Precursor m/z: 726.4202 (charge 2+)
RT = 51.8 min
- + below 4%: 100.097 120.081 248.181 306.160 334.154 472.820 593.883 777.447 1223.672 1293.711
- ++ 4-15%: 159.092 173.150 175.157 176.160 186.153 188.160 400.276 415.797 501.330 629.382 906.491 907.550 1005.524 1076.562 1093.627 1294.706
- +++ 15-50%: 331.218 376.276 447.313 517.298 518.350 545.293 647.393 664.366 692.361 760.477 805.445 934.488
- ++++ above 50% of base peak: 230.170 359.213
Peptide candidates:
1) [TMT6plex]-EWFLEAAK[TMT6plex] (confidence 0.99)
Formula: C64[13C]8H108N12[15N]2O17
Theoretical neutral mass: 1450.8226 Da
Error: +2.2 ppm
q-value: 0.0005
Precursor neutral mass: 1450.826 Da
Stretches of unproven order: none
Fragment assignments:
mz,ion
120.081,immonium F
159.092,immonium W
230.170,tag ion
306.160,int WF-CO
331.218,a1
334.154,int WF
359.213,b1
376.276,y1
447.313,y2
517.298,a2
518.350,y3
545.293,b2
629.382,y4-H2O
647.393,y4
664.366,a3
692.361,b3
760.477,y5
777.447,a4
805.445,b4
906.491,a5
907.550,y6
934.488,b5
1005.524,b6
1076.562,b7
1093.627,y7

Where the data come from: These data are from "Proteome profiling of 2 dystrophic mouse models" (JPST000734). In terms of species, the sample is from Mus musculus. Proteins were proteolysed with trypsin. Measured on Q Exactive (HCD).